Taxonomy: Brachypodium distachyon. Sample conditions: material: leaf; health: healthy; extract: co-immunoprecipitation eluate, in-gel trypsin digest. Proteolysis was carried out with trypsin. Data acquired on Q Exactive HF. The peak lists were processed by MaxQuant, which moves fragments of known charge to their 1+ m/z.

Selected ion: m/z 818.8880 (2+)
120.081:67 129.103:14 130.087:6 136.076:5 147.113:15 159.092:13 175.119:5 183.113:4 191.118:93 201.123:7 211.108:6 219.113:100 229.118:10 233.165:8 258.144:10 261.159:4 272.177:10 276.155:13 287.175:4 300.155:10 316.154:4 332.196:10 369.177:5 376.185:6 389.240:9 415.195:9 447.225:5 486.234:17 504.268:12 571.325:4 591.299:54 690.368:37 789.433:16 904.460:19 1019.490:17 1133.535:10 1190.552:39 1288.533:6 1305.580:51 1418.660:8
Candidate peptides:
1) AFLDGNDDVVSDIEK | 99%
Modified residues: none
Calculated mass: 1635.7628 Da
Matched intensity: 89%
Cleavages seen: 13 of 14
Protein: GrpE protein homolog (LOC100830374, I1IXT2)
Taxon: Brachypodium distachyon
Measured neutral mass: 1635.761 Da
Residues whose order the peaks leave open: A1-F2
Interpreted peaks:
- b(2), 219.113
- a(2), 191.118
- imm F, 120.081
- y(5), 591.299
- y(12), 1305.580
- y(11), 1190.552
- y(6), 690.368
- y(8), 904.460
- b(5)-18, 486.234
- y(9), 1019.490
- y(7), 789.433
- y(1), 147.113
- y(1)-18, 129.103
- y(2), 276.155
- y(4), 504.268
- int LD, 229.118
- b(3), 332.196
- y(2)-18, 258.144
- y(10), 1133.535
- y(3), 389.240
- y(13), 1418.660
- int FL-28, 233.165
- int LD-28, 201.123
- y(1)-17, 130.087
- int FLD, 376.185
- b(4), 447.225
- int FL, 261.159